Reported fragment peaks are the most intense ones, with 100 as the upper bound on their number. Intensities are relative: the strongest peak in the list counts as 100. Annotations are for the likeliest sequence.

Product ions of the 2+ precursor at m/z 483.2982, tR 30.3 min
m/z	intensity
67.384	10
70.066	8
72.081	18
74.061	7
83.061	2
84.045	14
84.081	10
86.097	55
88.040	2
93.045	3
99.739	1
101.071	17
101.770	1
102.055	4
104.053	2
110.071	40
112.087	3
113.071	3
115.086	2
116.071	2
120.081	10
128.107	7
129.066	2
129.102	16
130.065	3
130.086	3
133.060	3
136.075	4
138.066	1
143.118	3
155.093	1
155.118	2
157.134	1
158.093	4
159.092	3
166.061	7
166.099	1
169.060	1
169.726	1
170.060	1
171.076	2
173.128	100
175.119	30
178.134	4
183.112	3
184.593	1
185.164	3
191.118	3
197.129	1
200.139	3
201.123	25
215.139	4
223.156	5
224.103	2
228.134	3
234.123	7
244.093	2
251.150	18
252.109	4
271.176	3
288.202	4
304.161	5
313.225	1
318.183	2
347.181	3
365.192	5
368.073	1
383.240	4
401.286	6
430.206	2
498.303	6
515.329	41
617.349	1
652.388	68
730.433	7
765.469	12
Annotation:
- y1, 175.12
- y2, 288.20
- y3, 401.29
- y4, 515.33
- y5, 652.39
- y6, 765.47
- y6^2+, 383.24
- b2, 201.12
- y1-NH3, 158.09
- y2-NH3, 271.18
- y4-NH3, 498.30
- y5-NH3^2+, 318.18
- b2-H2O, 183.11
- a1, 74.06
- a2, 173.13
- int NL-CO, 200.14
- int LH-CO, 223.16
- int NL, 228.13
- int LH, 251.15
- int HN, 252.11
- int LHN, 365.19
- immonium V, 72.08
- immonium L/I, 86.10
- immonium H, 110.07
- immonium R-NH3, 112.09
Match: TVLHNLLR (prob. 99%)
Modifications: none | Chemical formula: C43H76N14O11 | Calculated mass: 964.5818 Da | Explained intensity: 70% | Bond coverage: 6 of 7 | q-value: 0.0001 | Protein's organism: Priestia megaterium | Order not fixed by the main ion series: T1-V2

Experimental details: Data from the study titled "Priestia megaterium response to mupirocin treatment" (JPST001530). This one is from Priestia megaterium NBRC 15308 = ATCC 14581. Recorded for this sample: strain: NBRC 15308 (ATCC 14581). Digested with trypsin. Instrument of acquisition: Q Exactive.